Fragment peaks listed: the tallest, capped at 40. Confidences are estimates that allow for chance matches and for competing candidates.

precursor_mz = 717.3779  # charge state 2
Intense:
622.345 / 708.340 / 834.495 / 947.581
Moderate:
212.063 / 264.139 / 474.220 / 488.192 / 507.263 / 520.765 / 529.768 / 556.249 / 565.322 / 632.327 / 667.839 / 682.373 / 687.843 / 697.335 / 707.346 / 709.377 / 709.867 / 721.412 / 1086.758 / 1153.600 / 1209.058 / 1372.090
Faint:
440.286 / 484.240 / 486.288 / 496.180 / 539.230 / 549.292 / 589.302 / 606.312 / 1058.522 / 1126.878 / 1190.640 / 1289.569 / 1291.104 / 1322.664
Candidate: VYLHTLAESIC[Carbamidomethyl]K [probable]
Mods: carbamidomethylation on C11
Calculated mass: 1432.7384 Da
Precursor error: +2.0 ppm
Bonds covered: 4 of 11
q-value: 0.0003
Protein: Guanylate cyclase soluble subunit alpha-1 (GUCY1A1, Q02108)
Location: 69-80
Fragment matches: 507.263 y4, 520.765 y9-H2O++, 529.768 y9++, 667.839 y11++, 707.346 y6, 1058.522 y9, 1153.600 y10-H2O

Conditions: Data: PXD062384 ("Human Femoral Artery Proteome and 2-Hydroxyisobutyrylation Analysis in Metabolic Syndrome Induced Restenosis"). Material from Homo sapiens was analysed. Enzyme: trypsin. Mass spectrometer used: timsTOF Pro. Fragment peaks have been charge-reduced to 1+ wherever their charge could be determined.